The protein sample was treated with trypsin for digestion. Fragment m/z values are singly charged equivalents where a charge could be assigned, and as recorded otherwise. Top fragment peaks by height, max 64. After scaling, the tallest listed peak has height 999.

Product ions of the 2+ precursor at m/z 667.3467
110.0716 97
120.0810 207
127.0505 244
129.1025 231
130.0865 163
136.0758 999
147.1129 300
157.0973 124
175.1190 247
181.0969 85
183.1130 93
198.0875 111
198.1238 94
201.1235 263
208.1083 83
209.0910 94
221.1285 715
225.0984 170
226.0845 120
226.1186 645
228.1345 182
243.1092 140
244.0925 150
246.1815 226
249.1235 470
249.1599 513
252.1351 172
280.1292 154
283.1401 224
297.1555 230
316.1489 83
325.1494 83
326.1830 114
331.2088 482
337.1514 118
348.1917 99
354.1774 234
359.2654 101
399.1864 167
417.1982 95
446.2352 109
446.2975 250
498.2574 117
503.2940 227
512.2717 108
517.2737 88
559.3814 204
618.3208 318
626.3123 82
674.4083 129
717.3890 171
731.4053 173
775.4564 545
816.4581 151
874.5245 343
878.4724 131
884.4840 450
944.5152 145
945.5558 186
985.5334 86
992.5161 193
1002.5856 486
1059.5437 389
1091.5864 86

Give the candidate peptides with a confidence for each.
QNVNFLTADGVR
Reliability: near certain

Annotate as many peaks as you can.
120.0810 -> F immonium, 175.1190 -> y1+, 225.0984 -> b2-H2O+, 226.0845 -> b2-NH3+, 243.1092 -> b2+, 325.1494 -> b3-NH3+, 331.2088 -> y3+, 446.2352 -> y4+, 517.2737 -> y5+, 618.3208 -> y6+, 731.4053 -> y7+, 878.4724 -> y8+, 992.5161 -> y9+, 1091.5864 -> y10+

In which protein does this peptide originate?
SFRICE_010556 (SFRICE_010556, A0A2H1VKI1, Spodoptera frugiperda), residues 297 to 308 (other genes whose proteins hold it: 1).

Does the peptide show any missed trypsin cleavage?
No missed cleavages.